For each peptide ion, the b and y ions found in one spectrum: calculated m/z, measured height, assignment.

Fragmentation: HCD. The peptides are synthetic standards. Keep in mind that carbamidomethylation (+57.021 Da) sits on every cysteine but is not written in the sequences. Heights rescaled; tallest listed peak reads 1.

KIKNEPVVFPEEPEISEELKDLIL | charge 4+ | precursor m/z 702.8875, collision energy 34
```text
(132.102, 1.000) "y1+"
(242.186, 0.080) "b2+"
(245.186, 0.190) "y2+"
(355.713, 0.010) "b6++"
(370.281, 0.020) "b3+"
(405.248, 0.120) "b7++"
(454.782, 0.150) "b8++"
(528.316, 0.250) "b9++"
(576.842, 0.090) "b10++"
(601.392, 0.070) "y5+"
(613.367, 0.100) "b5+"
(641.364, 0.160) "b11++"
(705.885, 0.520) "b12++"
(714.476, 0.050) "y6+"
(754.411, 0.050) "b13++"
(809.488, 0.120) "b7+"
(817.760, 0.090) "b21+++"
(818.933, 0.280) "b14++"
(843.519, 0.040) "y7+"
(875.475, 0.060) "b15++"
(908.556, 0.300) "b8+"
(918.991, 0.030) "b16++"
(972.561, 0.040) "y8+"
(983.512, 0.030) "b17++"
(1048.033, 0.040) "b18++"
(1055.625, 0.450) "b9+"
(1059.593, 0.050) "y9+"
(1104.575, 0.060) "b19++"
(1226.136, 0.050) "b21++"
(1281.720, 0.020) "b11+"
(1282.678, 0.070) "b22++"
(1410.763, 0.070) "b12+"
```

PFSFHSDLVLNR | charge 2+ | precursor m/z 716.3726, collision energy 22
```text
(175.119, 0.100) "y1+"
(245.128, 0.260) "b2+"
(289.162, 0.130) "y2+"
(332.160, 0.270) "b3+"
(402.246, 0.200) "y3+"
(477.262, 0.160) "y8++"
(479.229, 0.160) "b4+"
(501.314, 0.110) "y4+"
(550.796, 0.100) "y9++"
(594.312, 1.000) "y10++"
(614.398, 0.310) "y5+"
(616.288, 0.460) "b5+"
(667.846, 0.460) "y11++"
(703.320, 0.100) "b6+"
(729.425, 0.220) "y6+"
(816.457, 0.750) "y7+"
(818.347, 0.220) "b7+"
(931.431, 0.080) "b8+"
(953.516, 0.670) "y8+"
(1030.499, 0.150) "b9+"
(1100.585, 0.200) "y9+"
(1143.583, 0.070) "b10+"
(1187.617, 0.280) "y10+"
(1257.626, 0.050) "b11+"
(1334.685, 0.020) "y11+"
```

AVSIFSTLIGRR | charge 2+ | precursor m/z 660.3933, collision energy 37
```text
(171.113, 0.880) "b2+"
(175.119, 0.840) "y1+"
(258.145, 1.000) "b3+"
(331.220, 0.040) "y2+"
(358.232, 0.060) "y6++"
(388.242, 0.120) "y3+"
(401.748, 0.110) "y7++"
(475.283, 0.260) "y8++"
(501.326, 0.110) "y4+"
(531.825, 0.220) "y9++"
(575.341, 0.610) "y10++"
(605.329, 0.010) "b6+"
(614.410, 0.080) "y5+"
(624.875, 0.150) "y11++"
(715.457, 0.130) "y6+"
(802.489, 0.330) "y7+"
(932.545, 0.720) "b9+"
(949.558, 0.380) "y8+"
(1062.642, 0.060) "y9+"
(1145.668, 0.110) "b11+"
(1149.674, 0.160) "y10+"
```

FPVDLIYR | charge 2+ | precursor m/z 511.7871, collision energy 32
```text
(175.119, 0.270) "y1+"
(245.128, 0.140) "b2+"
(338.182, 0.060) "y2+"
(438.253, 0.630) "y7++"
(451.266, 0.120) "y3+"
(564.350, 0.350) "y4+"
(679.377, 1.000) "y5+"
(778.446, 0.790) "y6+"
(875.499, 0.430) "y7+"
```

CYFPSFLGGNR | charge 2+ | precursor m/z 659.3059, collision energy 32
```text
(175.119, 0.040) "y1+"
(324.101, 0.340) "b2+"
(403.205, 0.080) "y4+"
(424.225, 0.090) "y8++"
(471.170, 0.170) "b3+"
(497.759, 0.040) "y9++"
(516.289, 0.070) "y5+"
(663.357, 0.060) "y6+"
(750.389, 0.120) "y7+"
(847.442, 1.000) "y8+"
(994.510, 0.340) "y9+"
(1157.574, 0.030) "y10+"
```

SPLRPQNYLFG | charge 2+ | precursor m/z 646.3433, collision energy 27
```text
(185.092, 0.020) "b2+"
(223.108, 0.770) "y2+"
(336.192, 0.060) "y3+"
(397.219, 0.130) "b7++"
(454.277, 0.140) "b4+"
(478.751, 1.000) "b8++"
(535.293, 0.810) "b9++"
(608.827, 0.280) "b10++"
(679.389, 0.050) "b6+"
(793.432, 0.170) "b7+"
(838.409, 0.030) "y7+"
(956.495, 0.410) "b8+"
(994.510, 0.020) "y8+"
(1069.579, 0.850) "b9+"
(1107.595, 0.010) "y9+"
```